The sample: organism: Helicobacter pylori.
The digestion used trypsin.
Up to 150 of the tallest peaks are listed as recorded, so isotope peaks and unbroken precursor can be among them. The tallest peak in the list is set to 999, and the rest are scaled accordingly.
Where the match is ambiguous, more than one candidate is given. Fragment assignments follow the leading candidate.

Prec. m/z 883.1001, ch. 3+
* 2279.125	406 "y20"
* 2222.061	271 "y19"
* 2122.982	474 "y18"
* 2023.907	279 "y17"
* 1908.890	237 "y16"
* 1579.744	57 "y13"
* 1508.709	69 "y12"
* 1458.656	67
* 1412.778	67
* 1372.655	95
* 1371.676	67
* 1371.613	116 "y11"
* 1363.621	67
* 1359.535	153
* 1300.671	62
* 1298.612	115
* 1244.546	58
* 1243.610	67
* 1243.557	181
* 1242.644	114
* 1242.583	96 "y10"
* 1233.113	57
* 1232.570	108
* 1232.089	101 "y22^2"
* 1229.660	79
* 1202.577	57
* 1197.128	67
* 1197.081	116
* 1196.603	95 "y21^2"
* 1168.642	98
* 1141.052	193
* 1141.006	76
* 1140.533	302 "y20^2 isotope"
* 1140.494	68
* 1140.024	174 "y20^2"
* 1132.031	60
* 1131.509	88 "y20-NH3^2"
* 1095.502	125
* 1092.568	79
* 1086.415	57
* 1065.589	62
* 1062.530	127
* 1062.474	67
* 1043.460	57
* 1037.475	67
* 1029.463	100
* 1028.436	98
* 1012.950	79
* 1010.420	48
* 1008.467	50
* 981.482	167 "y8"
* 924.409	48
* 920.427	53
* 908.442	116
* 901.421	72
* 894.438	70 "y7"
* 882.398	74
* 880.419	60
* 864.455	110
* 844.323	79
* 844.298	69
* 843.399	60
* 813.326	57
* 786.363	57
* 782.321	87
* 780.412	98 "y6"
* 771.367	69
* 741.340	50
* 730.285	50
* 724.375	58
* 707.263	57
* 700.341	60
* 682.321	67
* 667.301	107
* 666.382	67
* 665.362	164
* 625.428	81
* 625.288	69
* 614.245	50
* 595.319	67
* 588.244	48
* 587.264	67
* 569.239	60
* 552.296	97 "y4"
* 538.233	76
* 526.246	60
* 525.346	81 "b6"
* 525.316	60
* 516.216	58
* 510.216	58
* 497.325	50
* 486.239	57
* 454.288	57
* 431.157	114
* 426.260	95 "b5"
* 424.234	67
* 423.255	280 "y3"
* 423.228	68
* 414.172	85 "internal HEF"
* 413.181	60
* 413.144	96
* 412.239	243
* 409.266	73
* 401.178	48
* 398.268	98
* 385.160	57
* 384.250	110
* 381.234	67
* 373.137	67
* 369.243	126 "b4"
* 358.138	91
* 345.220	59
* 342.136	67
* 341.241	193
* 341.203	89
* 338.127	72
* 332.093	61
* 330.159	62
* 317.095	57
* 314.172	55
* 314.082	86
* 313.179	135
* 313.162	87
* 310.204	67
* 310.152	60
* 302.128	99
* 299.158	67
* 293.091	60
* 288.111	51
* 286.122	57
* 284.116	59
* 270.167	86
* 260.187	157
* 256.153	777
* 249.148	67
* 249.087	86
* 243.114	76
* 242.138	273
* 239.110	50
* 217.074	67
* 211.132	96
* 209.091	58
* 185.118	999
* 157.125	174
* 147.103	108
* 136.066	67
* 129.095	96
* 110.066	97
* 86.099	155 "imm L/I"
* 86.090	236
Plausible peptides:
1) LAALGVVDSEIAHEFNSNDLEYLK (0.99)
PTMs: none
Precursor error: -14.8 ppm
Intensity explained: 25%
Measured neutral mass: 2646.278 Da